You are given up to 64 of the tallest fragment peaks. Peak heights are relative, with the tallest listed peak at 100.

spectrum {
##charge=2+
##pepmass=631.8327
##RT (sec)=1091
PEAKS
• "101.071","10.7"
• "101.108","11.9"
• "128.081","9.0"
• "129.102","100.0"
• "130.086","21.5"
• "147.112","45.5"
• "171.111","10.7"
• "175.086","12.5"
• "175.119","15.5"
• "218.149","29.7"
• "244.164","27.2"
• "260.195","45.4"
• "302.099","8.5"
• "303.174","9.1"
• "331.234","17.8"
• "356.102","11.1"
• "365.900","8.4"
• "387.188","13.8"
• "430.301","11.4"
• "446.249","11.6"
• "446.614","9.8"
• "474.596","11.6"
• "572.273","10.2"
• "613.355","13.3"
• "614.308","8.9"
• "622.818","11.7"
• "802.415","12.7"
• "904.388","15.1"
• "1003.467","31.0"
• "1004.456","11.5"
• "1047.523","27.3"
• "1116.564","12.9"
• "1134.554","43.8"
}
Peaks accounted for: 101.108 = a1, 129.102 = y1-H2O, 130.086 = y1-NH3, 147.112 = y1, 171.111 = internal-AV, 260.195 = y2, 430.301 = y4, 622.818 = p-H2O++, 802.415 = y7, 904.388 = b9, 1003.467 = b10, 1047.523 = y10, 1116.564 = b11, 1134.554 = y11
Match: KSSSANEEAVLK
Est. probability: 99%
Modifications: none | Elemental formula: C52H91N15O21 | Precursor error: -0.4 ppm | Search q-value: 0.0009

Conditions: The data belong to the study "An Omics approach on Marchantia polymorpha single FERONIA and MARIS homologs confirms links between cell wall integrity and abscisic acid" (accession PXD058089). The sample under study is from Marchantia polymorpha. The sample: run type: fraction series; material: thallus with rhizoids; pooled conditions: Tak-1, Tak-2, Mpfer-1, Mpmri-1; extract: strong cation exchange fractionation; fraction: SCX fraction 7. Protease: trypsin. Spectra were recorded on Q Exactive Plus using HCD fragmentation.